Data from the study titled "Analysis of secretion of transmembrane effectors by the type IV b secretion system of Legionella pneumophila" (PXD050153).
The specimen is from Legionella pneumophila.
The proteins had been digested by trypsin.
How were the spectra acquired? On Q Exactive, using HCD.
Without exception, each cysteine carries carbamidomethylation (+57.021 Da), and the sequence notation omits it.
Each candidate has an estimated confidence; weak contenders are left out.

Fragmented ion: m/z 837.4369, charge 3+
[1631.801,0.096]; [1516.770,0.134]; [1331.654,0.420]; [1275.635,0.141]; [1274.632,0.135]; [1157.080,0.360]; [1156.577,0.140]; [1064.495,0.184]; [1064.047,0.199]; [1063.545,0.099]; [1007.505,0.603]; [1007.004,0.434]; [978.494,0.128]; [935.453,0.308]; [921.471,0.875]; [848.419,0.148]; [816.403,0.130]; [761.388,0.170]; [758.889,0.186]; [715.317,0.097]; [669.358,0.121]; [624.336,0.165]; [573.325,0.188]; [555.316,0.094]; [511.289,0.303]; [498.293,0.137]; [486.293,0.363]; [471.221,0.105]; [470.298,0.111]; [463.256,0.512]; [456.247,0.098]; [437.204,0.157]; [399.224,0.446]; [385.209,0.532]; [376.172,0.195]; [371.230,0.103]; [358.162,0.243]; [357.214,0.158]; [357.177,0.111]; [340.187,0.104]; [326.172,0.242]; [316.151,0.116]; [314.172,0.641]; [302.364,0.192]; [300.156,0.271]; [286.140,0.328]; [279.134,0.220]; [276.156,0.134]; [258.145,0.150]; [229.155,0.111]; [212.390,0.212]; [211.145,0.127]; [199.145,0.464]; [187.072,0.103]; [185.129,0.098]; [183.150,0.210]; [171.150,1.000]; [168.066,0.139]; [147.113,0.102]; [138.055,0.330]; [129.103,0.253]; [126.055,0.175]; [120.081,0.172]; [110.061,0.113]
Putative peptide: VVDALGNPIDGKGPIESSGMSPIEK
Estimated confidence: 99%
PTMs: none
Elemental formula: C108H180N28O38S
Precursor mass error: +6.2 ppm
Explained intensity: 78%
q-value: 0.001
Taxon: Legionella pneumophila
Measured neutral mass: 2509.289 Da
Order not fixed by the main ion series: P8-I9, G11-K12, P14-I15, G19-M20, P22-I23
Matched peaks:
y1-H2O+ 129.103
y1+ 147.113
a2+ 171.150
internal-PI-CO 183.150
internal-AL 185.129
internal-DA 187.072
b2+ 199.145
internal-PI 211.145
y2-H2O+ 258.145
y2+ 276.156
internal-VDA 286.140
internal-DAL 300.156
b3+ 314.172
internal-PID 326.172
internal-PIE 340.187
internal-DALG 357.177
a4+ 357.214
y3-H2O+ 371.230
b4+ 385.209
internal-VDAL 399.224
a5+ 470.298
y4+ 486.293
b5+ 498.293
internal-PIDGK 511.289
b6+ 555.316
y5+ 573.325
b7+ 669.358
y15++ 758.889
y7+ 761.388
y16++ 816.403
y8+ 848.419
y18++ 921.471
y9+ 935.453
y19++ 978.494
y20++ 1007.004
y20++ 13C 1007.505
y21++ 1063.545
y21++ 13C 1064.047
y10+ 1064.495
y23++ 1156.577
y23++ 13C 1157.080
y12+ 1274.632
y12+ 13C 1275.635
y13+ 1331.654
y15+ 1516.770
y16+ 1631.801